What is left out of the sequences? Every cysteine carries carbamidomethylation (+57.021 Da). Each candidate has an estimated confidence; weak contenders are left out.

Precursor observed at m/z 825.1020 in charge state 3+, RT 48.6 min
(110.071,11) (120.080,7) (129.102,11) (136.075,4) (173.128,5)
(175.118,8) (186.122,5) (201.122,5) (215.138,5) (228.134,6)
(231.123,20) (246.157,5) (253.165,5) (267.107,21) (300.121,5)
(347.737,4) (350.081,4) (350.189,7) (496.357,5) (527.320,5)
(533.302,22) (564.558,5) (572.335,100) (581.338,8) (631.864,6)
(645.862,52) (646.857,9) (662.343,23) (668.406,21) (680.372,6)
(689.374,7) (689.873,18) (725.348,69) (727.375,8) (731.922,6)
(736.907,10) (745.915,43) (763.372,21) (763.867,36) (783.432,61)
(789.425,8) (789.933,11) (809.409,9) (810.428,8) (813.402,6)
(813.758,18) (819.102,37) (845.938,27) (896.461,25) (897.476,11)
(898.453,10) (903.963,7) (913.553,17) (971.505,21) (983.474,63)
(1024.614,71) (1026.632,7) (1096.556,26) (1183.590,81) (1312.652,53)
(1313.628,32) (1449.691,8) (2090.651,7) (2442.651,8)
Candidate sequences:
- IRLLGDDLKHESLSSFELSASR (confidence 0.99)
Modifications: none
Precursor mass error: -5.3 ppm
Cleavages seen: 13 of 21
Order not fixed by the main ion series: I1-L4, G5-D6, L8-K9, L18-S21
Fragment matches: b10-H2O++ at 572.335, y11+ at 1183.590, b9+ at 1024.614, y13++ at 725.348, y9+ at 983.474, b7+ at 783.432, b11++ at 645.862, b13++ at 745.915, precursor-H2O+++ at 819.102, y15++ at 845.938, y10+ at 1096.556, y6+ at 662.343, y5+ at 533.302, int(HE) at 267.107, b6+ at 668.406, imm. H at 110.071, b14++ M+1 at 789.933, b16-H2O++ at 897.476, b13-H2O++ at 736.907, y7+ at 809.409, y13+ at 1449.691, b14++ at 789.425, y1+ at 175.118, b10++ at 581.338, b12++ at 689.374, imm. F at 120.080, b12-H2O++ at 680.372, b2-NH3+ at 253.165, int(SL-CO) at 173.128, b4+ at 496.357, int(SL) at 201.122

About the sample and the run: The sample was taken from Homo sapiens. Peptides were generated by digestion with trypsin. Fragmentation was carried out by HCD.